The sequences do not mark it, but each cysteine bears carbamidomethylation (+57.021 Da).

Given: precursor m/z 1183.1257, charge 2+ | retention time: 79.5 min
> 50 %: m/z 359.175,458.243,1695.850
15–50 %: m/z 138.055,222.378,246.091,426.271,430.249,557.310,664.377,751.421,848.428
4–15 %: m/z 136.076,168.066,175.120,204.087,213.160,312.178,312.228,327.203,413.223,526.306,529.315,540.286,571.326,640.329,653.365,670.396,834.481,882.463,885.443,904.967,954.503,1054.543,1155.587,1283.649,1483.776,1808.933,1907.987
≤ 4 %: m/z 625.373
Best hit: MNLVVIPDSLQTTAMPQTLHR
Confidence: near certain, 99%
PTMs: none; Mass error: +3.2 ppm; Organism: Homo sapiens; Precursor neutral mass: 2364.237 Da; Order not fixed by the main ion series: M1-N2, P7-L10, T13-A14, P16-Q17, T18-L19
Ion assignments: 175.120 = y1, 312.178 = y2, 526.306 = y4, 751.421 = y6, 1054.543 = y9, 1155.587 = y10, 1283.649 = y11, 1695.850 = y15, 848.428 = y15^2, 1808.933 = y16, 904.967 = y16^2, 1907.987 = y17, 954.503 = y17^2, 246.091 = b2, 359.175 = b3, 458.243 = b4, 557.310 = b5, 670.396 = b6, 1483.776 = b14, 540.286 = b5-NH3, 653.365 = b6-NH3, 430.249 = a4, 529.315 = a5, 213.160 = internal LV, 312.228 = internal LVV, 327.203 = internal NLV, 426.271 = internal NLVV

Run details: Taxonomy: Homo sapiens. Sample conditions: material: kidney tissue; method: LC-MS/MS, Q Exactive HF. The peptides come from proteins digested with trypsin. MS/MS fragmentation: HCD.